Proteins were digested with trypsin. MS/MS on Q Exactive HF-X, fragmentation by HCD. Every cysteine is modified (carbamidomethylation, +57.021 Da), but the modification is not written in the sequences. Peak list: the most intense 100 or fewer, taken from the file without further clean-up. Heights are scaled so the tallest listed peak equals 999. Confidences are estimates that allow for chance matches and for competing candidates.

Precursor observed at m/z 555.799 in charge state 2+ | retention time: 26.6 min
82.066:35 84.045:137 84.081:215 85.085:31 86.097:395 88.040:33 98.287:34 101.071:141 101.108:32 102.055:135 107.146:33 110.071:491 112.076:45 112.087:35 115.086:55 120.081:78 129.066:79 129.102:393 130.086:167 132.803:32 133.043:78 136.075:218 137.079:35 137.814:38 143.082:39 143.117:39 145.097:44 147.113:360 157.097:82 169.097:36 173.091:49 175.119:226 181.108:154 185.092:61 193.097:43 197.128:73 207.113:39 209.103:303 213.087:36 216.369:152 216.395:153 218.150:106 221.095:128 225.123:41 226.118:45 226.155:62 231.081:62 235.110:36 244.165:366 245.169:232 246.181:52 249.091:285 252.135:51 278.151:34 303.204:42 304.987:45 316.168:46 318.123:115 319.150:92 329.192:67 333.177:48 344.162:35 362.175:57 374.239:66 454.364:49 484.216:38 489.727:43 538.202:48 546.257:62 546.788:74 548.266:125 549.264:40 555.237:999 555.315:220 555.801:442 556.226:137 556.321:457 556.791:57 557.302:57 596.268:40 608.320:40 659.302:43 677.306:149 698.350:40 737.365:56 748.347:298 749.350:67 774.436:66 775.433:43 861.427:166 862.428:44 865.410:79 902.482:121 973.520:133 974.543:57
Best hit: HAQSLAEAGVK (99%)
Mods: none | Formula: C47H79N15O16 | Cleavages seen: 8 of 10 | Order taken from the database: S4-A6
Fragment ions: imm H = 110.071, precursor²⁺ = 555.801, imm L/I = 86.097, y1-H2O = 129.102, y1 = 147.113, b2 = 209.103, imm K-NH3 = 84.081, y1-NH3 = 130.086, a2 = 181.108, imm Q = 101.071, imm E-H2O = 84.045, imm E = 102.055, y10 = 973.520, y9 = 902.482, b3-H2O = 319.150, b9 = 865.410, precursor-H2O²⁺ = 546.788, y4 = 374.239, y8 = 774.436, b7 = 737.365, y2 = 246.181, y8 M+1 = 775.433, y3 = 303.204, b6 = 608.320, imm K = 101.108, imm K-NH3 M+1 = 85.085